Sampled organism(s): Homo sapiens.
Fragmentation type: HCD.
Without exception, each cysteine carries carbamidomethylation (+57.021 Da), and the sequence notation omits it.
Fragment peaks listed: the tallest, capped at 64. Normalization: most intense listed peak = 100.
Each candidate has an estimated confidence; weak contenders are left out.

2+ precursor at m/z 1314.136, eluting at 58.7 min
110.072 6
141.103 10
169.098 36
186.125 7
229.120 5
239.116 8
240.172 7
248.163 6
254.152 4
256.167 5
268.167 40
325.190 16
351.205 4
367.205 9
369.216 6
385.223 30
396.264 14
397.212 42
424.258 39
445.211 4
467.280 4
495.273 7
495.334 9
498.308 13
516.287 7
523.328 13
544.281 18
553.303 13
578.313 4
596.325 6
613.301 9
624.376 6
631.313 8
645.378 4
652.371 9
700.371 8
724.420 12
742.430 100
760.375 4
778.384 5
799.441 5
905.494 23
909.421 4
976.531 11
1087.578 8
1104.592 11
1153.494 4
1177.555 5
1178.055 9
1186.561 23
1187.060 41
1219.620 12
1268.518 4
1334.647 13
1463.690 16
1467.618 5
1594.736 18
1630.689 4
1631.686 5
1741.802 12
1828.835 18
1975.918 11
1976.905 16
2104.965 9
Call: VGVPAVEFSFMEDDQAYPFLHTK
Match confidence: 99%
Theoretical neutral mass: 2626.2414 Da
Intensity explained: 85%
Protein match: Transferrin receptor protein 2 (TFR2, Q9UP52)
Taxon: Homo sapiens
Precursor neutral mass: 2626.257 Da
Assigned peaks: 248.163 (y(2)+) | 385.223 (y(3)+) | 498.308 (y(4)+) | 645.378 (y(5)+) | 742.430 (y(6)+) | 905.494 (y(7)+) | 976.531 (y(8)+) | 1104.592 (y(9)+) | 1219.620 (y(10)+) | 1334.647 (y(11)+) | 1463.690 (y(12)+) | 1594.736 (y(13)+) | 1741.802 (y(14)+) | 1828.835 (y(15)+) | 1975.918 (y(16)+) | 2104.965 (y(17)+) | 1186.561 (y(20)++) | 256.167 (b(3)+) | 424.258 (b(5)+) | 523.328 (b(6)+) | 652.371 (b(7)+) | 799.441 (b(8)+) | 724.420 (y(6)-H2O+) | 1177.555 (y(20)-H2O++) | 1178.055 (y(20)-NH3++) | 396.264 (a(5)+) | 495.334 (a(6)+) | 624.376 (a(7)+) | 141.103 (PA-CO internal) | 169.098 (PA internal) | 229.120 (VE internal) | 239.116 (HT internal) | 254.152 (GVP internal) | 268.167 (VPA internal) | 325.190 (GVPA internal) | 397.212 (PAVE internal) | 495.273 (PFLH internal) | 544.281 (PAVEF internal) | 596.325 (PFLHT internal) | 631.313 (PAVEFS internal) | 110.072 (Imm-H) | 1187.060 (y(20)++ M+1) | 1976.905 (y(16)+ M+1)